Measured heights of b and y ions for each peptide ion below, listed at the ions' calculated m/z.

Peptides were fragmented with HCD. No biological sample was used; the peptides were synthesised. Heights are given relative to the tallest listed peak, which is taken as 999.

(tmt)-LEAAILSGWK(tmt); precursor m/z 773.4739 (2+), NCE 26
343.254|559 "b1+"
376.276|619 "y1+"
472.297|529 "b2+"
543.334|400 "b3+"
562.355|200 "y2+"
614.371|609 "b4+"
619.377|539 "y3+"
706.409|999 "y4+"
727.455|979 "b5+"
819.493|919 "y5+"
840.539|779 "b6+"
927.571|390 "b7+"
932.577|490 "y6+"
984.593|170 "b8+"
1003.614|300 "y7+"
1074.651|430 "y8+"
1170.672|240 "b9+"
1203.693|480 "y9+"

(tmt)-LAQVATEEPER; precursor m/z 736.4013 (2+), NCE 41
175.119|909 "y1+"
304.162|30 "y2+"
343.254|599 "b1+"
401.214|999 "y3+"
414.291|509 "b2+"
530.257|350 "y4+"
542.350|919 "b3+"
641.418|410 "b4+"
659.299|60 "y5+"
712.456|330 "b5+"
760.347|70 "y6+"
813.503|190 "b6+"
831.384|190 "y7+"
930.453|130 "y8+"
942.546|160 "b7+"
1058.511|100 "y9+"
1071.588|100 "b8+"
1129.548|280 "y10+"

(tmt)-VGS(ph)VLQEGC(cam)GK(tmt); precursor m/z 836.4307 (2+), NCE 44
329.239|999 "b1+"
376.276|619 "y1+"
386.260|869 "b2+"
433.297|609 "y2+"
593.328|220 "y3+"
650.349|669 "y4+"
779.392|290 "y5+"
907.451|100 "y6+"
1020.535|130 "y7+"

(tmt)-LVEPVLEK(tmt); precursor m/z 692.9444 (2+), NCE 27
343.254|589 "b1+"
376.276|340 "y1+"
442.323|490 "b2+"
505.318|140 "y2+"
571.365|999 "b3+"
618.402|150 "y3+"
668.418|20 "b4+"
717.471|30 "y4+"
767.486|120 "b5+"
814.524|919 "y5+"
880.570|80 "b6+"
943.566|310 "y6+"
1009.613|110 "b7+"
1042.635|330 "y7+"